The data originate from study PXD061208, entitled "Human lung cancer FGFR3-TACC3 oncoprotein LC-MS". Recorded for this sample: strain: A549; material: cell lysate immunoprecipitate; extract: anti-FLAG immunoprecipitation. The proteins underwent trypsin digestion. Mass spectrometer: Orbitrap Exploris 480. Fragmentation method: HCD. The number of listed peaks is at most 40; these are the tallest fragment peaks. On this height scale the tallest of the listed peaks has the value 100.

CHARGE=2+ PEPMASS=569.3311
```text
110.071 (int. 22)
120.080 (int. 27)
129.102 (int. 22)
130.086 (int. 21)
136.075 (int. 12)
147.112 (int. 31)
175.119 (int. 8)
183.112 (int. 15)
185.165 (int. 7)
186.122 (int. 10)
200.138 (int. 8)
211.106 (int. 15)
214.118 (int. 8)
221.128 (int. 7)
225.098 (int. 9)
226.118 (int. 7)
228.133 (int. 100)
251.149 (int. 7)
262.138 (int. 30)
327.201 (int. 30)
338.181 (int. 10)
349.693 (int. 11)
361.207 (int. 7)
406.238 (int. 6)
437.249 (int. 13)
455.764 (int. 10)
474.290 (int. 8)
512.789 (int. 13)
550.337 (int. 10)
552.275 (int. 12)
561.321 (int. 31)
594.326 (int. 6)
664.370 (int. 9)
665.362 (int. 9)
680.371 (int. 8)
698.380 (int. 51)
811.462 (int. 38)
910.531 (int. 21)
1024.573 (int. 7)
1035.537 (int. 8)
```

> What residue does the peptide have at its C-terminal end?
Lysine [K].

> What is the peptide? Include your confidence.
LNVLHSLVDK
Assignment confidence: almost certain

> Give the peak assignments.
110.071 H immonium, 129.102 y(1)-18, 130.086 y(1)-17, 147.112 y(1), 186.122 NV-28 internal, 200.138 a(2), 211.106 b(2)-17, 214.118 NV internal, 225.098 HS internal, 228.133 b(2), 251.149 LH internal, 262.138 y(2), 327.201 b(3), 338.181 LHS internal, 349.693 y(6)^2, 361.207 y(3), 406.238 y(7)^2, 437.249 VLHS internal, 455.764 y(8)^2, 474.290 y(4), 512.789 y(9)^2, 561.321 y(5), 664.370 b(6), 680.371 y(6)-18, 698.380 y(6), 811.462 y(7), 910.531 y(8), 1024.573 y(9)

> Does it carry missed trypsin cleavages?
Count: 0.

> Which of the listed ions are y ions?
y1, y2, y3, y4, y5, y6, y7, y8 and y9.

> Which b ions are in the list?
b2, b3 and b6.

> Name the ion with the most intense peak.
The peak at m/z 228.133 is b(2): the first 2 residues (LN), charge 1+.